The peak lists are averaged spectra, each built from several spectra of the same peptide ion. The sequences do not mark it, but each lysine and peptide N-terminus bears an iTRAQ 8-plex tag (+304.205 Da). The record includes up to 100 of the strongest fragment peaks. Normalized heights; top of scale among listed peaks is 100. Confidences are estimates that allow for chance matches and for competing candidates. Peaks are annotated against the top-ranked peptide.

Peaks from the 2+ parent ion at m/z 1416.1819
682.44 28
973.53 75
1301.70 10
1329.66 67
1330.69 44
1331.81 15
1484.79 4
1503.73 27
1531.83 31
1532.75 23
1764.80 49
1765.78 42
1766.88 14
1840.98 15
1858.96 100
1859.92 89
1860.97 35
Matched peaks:
1329.66 → y11
1531.83 → y13 +SD
1858.96 → y16 +PTE
682.44 → b3 +DYV
973.53 → b6 +SGF
1764.80 → b13
1840.98 → y16-H2O
1484.79 → b11-H2O
1330.69 → y11 13C
1532.75 → y13 13C
1765.78 → b13 13C
1859.92 → y16 13C
Top hit: DYVSGFPTESDFDFTTTTVELR
Reliability: 60%
Next best: none close

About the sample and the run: The sample was prepared from Arabidopsis thaliana. These are CID spectra. Fragment tolerance: 0.5 m/z.